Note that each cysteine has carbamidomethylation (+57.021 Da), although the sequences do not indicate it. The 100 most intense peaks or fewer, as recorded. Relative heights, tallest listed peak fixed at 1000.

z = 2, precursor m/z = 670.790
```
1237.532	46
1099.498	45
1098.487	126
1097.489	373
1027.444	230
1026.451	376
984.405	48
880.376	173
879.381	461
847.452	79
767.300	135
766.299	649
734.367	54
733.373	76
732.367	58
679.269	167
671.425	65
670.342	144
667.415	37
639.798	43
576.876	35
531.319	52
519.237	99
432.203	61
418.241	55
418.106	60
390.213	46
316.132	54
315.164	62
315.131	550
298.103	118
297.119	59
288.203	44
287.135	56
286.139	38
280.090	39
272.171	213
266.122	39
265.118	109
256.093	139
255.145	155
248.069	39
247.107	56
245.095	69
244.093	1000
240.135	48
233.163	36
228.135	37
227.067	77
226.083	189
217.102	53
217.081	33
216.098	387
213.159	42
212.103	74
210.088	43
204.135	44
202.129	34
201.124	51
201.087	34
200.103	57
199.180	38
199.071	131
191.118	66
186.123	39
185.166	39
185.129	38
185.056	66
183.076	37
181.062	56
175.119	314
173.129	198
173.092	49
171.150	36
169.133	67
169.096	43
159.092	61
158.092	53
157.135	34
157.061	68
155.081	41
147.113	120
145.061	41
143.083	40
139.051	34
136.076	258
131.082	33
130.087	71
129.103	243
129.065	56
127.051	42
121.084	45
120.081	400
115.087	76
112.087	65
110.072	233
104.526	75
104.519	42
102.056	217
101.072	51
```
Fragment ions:
175.119  y1
272.171  y2
432.203  y3
519.237  y4
679.269  y5
766.299  y6
879.381  y7
1026.451  y8
1097.489  y9
244.093  b2
315.131  b3
158.092  y1-17
255.145  y2-17
226.083  b2-18
227.067  b2-17
297.119  b3-18
298.103  b3-17
216.098  a2
287.135  a3
173.092  internal-EA-28
173.129  internal-LS-28
183.076  internal-EA-18
201.087  internal-EA
201.124  internal-LS
248.069  internal-SC
102.056  imm(E)
112.087  imm(R-17)
120.081  imm(F)
121.084  imm(F) M+1
217.102  a2 M+1
245.095  b2 M+1
316.132  b3 M+1
767.300  y6 M+1
1098.487  y9 M+1
1099.498  y9 M+2
Possible identities:
#1 NEAFLSCSCPR: 99%
Mods: only the fixed ones; Elemental formula: C54H85N17O19S2; Share of listed intensity explained: 61%; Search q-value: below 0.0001; Source protein: Leucine--tRNA ligase (leuS, Q7WH33)

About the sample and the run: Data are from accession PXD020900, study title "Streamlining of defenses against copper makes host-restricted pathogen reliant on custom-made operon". Species sampled: Bordetella bronchiseptica. Sample details: material: cells; medium: Stainer-Scholte medium. Proteolysis: trypsin. The mass spectrometer was Q Exactive.